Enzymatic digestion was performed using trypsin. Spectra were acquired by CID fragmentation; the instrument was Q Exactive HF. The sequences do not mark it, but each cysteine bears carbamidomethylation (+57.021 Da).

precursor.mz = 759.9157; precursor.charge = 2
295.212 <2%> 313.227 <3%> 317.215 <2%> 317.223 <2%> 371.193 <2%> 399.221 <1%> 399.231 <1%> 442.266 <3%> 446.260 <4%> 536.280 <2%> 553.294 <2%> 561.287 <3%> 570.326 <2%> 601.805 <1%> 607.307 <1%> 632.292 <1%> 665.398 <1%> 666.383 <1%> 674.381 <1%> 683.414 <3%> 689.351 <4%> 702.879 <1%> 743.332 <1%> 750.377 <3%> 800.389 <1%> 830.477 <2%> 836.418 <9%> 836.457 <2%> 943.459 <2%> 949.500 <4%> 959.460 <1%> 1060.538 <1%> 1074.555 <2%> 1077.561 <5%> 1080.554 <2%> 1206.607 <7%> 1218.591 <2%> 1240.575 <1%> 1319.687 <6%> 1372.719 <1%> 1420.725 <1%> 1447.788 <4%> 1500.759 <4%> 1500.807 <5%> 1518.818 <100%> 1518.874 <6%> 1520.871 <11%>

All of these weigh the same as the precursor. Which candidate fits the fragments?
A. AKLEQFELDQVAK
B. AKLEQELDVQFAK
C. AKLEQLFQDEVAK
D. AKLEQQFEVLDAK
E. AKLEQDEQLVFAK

It is C, AKLEQLFQDEVAK. Per candidate, the matched b and y ions number 12 for A, 9 for B, 17 for C, 11 for D and 9 for E.

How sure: confident
Fragment annotation:
317.215 y3
446.260 y4
561.287 y5
689.351 y6
836.418 y7
949.500 y8
1077.561 y9
1206.607 y10
1319.687 y11
1447.788 y12
313.227 b3
442.266 b4
570.326 b5
683.414 b6
830.477 b7
601.805 b10 2+
1372.719 b12
1060.538 y9-NH3
295.212 b3-H2O
553.294 b5-NH3
665.398 b6-H2O
666.383 b6-NH3
1518.818 prec
371.193 LEQ internal